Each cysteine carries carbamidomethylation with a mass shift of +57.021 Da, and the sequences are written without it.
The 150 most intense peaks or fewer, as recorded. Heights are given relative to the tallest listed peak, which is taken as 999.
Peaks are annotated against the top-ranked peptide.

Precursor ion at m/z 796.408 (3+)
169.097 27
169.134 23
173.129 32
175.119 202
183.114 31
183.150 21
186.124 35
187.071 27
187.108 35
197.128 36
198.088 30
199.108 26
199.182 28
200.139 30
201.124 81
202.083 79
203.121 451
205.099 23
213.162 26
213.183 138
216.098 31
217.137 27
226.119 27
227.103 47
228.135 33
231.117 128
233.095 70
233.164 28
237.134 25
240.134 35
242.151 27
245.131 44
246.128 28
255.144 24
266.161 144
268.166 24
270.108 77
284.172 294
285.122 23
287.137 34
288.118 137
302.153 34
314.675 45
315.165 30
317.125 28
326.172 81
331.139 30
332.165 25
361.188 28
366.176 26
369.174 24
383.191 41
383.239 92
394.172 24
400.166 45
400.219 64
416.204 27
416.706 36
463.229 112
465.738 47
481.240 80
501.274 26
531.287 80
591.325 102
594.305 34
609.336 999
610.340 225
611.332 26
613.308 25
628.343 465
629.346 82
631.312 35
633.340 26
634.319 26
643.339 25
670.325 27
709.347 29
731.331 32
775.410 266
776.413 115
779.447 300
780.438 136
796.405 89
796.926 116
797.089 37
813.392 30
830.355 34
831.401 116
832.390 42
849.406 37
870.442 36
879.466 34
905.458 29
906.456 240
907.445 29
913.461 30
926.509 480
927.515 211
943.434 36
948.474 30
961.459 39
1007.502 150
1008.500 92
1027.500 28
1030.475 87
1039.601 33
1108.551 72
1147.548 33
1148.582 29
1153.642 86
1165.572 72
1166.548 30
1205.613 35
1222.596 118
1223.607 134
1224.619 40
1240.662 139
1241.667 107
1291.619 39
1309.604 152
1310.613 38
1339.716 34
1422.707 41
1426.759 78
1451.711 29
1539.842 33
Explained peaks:
y2	284.172
y3	383.239
y5	609.336
y7	779.447
y8	926.509
y9	1039.601
y10	1153.642
y11	1240.662
y12	1339.716
y13	1426.759
y14	1539.842
b2	231.117
b3	332.165
b6	631.312
b9	961.459
b11	1147.548
y2-H2O	266.161
y5-H2O	591.325
y16-NH3++	870.442
b6-H2O	613.308
b7-H2O	670.325
b8-H2O	830.355
b9-H2O	943.434
b10-H2O	1030.475
a2	203.121
prec+++	796.405
int(SV-H2O)	169.097
int(LS-CO)	173.129
int(LS-H2O)	183.114
int(GE)	187.071
int(SV)	187.108
int(PE-CO)	199.108
int(NI-CO)	200.139
int(LS)	201.124
int(SN)	202.083
int(FG)	205.099
int(PE)	227.103
int(NI)	228.135
int(MT)	233.095
int(VH)	237.134
int(GIP)	268.166
int(TGE-H2O)	270.108
int(TGE)	288.118
int(SNI)	315.165
int(PEV)	326.172
int(EVH)	366.176
int(PEVH)	463.229
y5 M+1	610.340
y8 M+1	927.515
y11 M+1	1241.667
Candidate sequences: {"VMTGELGCLSVSNIFGIPEVHK": "very strong, 99%"}
Modifications: only the fixed ones | Calculated monoisotopic mass: 2386.2025 Da | Protein match: NADPH-dependent FMN reductase-like domain-containing protein (DPMN_047477, A0A9D4DAF2) | Neutral mass: 2386.202 Da | Order not shown by the fragments: V1-M2, G4-L6, G7-C8, G16-I17, P18-E19, H21-K22

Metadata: The sample derives from Dreissena polymorpha. Proteolysis: trypsin. The instrument used was Q Exactive HF.